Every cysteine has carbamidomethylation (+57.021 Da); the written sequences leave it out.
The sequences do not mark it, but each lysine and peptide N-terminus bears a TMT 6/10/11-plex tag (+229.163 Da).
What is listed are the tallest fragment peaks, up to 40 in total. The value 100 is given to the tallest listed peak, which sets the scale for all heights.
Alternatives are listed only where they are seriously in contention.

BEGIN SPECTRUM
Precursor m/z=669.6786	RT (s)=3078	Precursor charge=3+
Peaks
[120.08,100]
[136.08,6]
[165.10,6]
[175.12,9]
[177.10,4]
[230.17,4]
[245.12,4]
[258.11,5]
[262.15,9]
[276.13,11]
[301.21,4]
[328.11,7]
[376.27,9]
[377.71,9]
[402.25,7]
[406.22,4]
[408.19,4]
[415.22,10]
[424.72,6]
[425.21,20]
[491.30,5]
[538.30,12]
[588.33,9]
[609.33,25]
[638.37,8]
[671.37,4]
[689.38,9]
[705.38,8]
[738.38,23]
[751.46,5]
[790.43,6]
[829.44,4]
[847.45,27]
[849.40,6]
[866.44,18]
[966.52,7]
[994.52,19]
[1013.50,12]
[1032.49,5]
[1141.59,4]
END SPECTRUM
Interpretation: ATWTTGFFQEAIYSR
Estimated confidence: very high, 99%
PTMs: only the fixed ones
Chemical formula: C91[13C]4H136N21[15N]O26
Calculated monoisotopic mass: 2006.0101 Da
Backbone bonds with an ion: 14 of 14
Protein match: Glycine betaine/L-proline ABC transporter substrate-binding protein ProX (proX, A0A6P1ZF96)
Precursor neutral mass: 2006.014 Da
Annotation: 120.08 (immonium F), 136.08 (immonium Y), 175.12 (y1), 230.17 (intact tag), 245.12 (y2-NH3), 258.11 (internal QE), 262.15 (y2), 276.13 (internal FQ), 301.21 (b1), 402.25 (b2), 408.19 (y3-NH3), 424.72 (y7-H2O^2+), 425.21 (y3), 538.30 (y4), 588.33 (b3), 609.33 (y5), 671.37 (b4-H2O), 689.38 (b4), 738.38 (y6), 790.43 (b5), 829.44 (b6-H2O), 847.45 (b6), 849.40 (y7-NH3), 866.44 (y7), 966.52 (a7), 994.52 (b7), 1013.50 (y8), 1141.59 (b8)
Likely interfering peptide: SLM[+15.9949]QPDDLILFDK [z=3] - 376.27 (y1), 491.30 (y2), 638.37 (y3), 705.38 (b4), 751.46 (y4), 1032.49 (b7)

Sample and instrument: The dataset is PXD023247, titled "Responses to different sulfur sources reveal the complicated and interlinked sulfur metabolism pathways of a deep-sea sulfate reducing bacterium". Organism of origin: Oceanidesulfovibrio marinus. Sample details: run type: fraction series; strain: CS1; material: cells. Digestion protease: trypsin. For these measurements the instrument was Q Exactive Plus and fragmentation was done by HCD.